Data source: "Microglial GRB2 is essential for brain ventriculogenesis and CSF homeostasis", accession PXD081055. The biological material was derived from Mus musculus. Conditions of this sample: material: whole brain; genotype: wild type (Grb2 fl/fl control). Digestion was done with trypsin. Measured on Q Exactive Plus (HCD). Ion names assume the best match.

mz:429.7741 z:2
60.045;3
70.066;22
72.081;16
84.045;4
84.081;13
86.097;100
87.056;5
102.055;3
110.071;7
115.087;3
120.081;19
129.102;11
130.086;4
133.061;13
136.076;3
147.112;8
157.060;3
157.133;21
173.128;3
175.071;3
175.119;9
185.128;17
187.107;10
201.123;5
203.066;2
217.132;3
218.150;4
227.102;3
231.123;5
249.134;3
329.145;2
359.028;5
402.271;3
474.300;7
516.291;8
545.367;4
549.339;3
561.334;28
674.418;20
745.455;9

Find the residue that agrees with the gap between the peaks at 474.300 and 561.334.
Measured gap 87.034 versus residue mass 87.032: a match to serine (S).

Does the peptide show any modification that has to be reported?
No.

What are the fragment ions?
175.12  y1 +R
474.30  y4 +SIV
561.33  y5 +S
674.42  y6 +I
745.46  y7 +A
185.13  b2 +LA
157.13  a2
157.06  SS-H2O internal
173.13  IS-CO internal
175.07  SS internal
201.12  IS internal
60.05  immonium S
72.08  immonium V
86.10  immonium L/I

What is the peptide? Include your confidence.
LAISSIVR
Confidence in the match: very high
Lower-ranked matches: none close

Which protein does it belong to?
Phosphatidate cytidylyltransferase, mitochondrial (Tamm41, Q3TUH1), residues 291 to 298.

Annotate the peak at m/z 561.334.
m/z: 561.334 | Ion: y5 | Description: the last 5 residues (SSIVR), charge 1+

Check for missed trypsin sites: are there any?
None present.

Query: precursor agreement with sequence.
The calculated value is m/z 429.7740, and the resulting error is +0.2 ppm.